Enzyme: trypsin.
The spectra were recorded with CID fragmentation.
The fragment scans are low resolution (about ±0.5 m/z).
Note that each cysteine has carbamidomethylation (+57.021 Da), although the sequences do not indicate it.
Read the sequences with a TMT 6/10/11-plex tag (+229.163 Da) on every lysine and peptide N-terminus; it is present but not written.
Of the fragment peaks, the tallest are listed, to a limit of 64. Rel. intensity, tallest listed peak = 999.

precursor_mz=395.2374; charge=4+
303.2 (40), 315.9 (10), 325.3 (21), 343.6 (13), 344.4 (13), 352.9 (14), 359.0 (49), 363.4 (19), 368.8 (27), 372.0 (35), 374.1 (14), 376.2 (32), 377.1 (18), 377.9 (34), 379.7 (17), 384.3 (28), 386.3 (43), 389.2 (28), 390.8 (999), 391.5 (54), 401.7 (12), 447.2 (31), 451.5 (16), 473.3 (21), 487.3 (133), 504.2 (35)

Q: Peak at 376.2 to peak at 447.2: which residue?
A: Subtraction gives 71.0, which matches the residue mass of alanine (A) (71.0).

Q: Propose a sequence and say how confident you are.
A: RHEAIHTGAK, almost certain, 99%

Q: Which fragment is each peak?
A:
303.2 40 ?
315.9 10 ?
325.3 21 ?
343.6 13 ?
344.4 13 ?
352.9 14 ?
359.0 49 ?
363.4 19 ?
368.8 27 ?
372.0 35 ?
374.1 14 ?
376.2 32 y1
377.1 18 ?
377.9 34 ?
379.7 17 ?
384.3 28 ?
386.3 43 b1
389.2 28 ?
390.8 999 prec-18(4+)
391.5 54 ?
401.7 12 ?
447.2 31 y2
451.5 16 ?
473.3 21 ?
487.3 133 b6(2+) or y3-17
504.2 35 y3

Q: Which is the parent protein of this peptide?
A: Myc-associated zinc finger protein (Maz, P56671), residues 207 to 216.

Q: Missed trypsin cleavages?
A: The number of missed sites is 1: after R1.